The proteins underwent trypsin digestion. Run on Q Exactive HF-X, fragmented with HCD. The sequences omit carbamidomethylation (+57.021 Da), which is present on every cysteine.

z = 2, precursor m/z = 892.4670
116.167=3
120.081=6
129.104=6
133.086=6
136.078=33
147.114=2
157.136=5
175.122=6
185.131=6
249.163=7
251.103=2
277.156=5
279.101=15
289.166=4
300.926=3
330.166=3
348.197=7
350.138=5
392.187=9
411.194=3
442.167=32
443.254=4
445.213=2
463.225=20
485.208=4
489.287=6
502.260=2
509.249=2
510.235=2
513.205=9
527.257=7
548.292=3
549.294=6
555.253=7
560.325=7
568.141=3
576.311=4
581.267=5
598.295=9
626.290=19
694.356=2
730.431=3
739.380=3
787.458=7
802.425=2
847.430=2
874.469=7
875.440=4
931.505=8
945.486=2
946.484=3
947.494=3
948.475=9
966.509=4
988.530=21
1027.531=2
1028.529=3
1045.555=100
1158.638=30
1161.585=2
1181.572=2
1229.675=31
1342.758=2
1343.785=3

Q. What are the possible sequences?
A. YDYIAIGGGSGGIASINR - 99%

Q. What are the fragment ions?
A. {"175.122": "y1", "289.166": "y2", "489.287": "y4", "560.325": "y5", "730.431": "y7", "787.458": "y8", "931.505": "y10", "988.530": "y11", "1045.555": "y12", "1158.638": "y13", "1229.675": "y14", "1342.758": "y15", "279.101": "b2", "442.167": "b3", "555.253": "b4", "626.290": "b5", "739.380": "b6", "1028.529": "y12-NH3", "802.425": "y17-NH3++", "251.103": "a2", "527.257": "a4", "598.295": "a5", "157.136": "int. IA-CO", "185.131": "int. IA", "348.197": "int. YIA", "392.187": "int. DYI", "463.225": "int. DYIA", "136.078": "imm. Y"}

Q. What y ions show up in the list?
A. y1, y2, y4, y5, y7, y8, y10, y11, y12, y13, y14 and y15.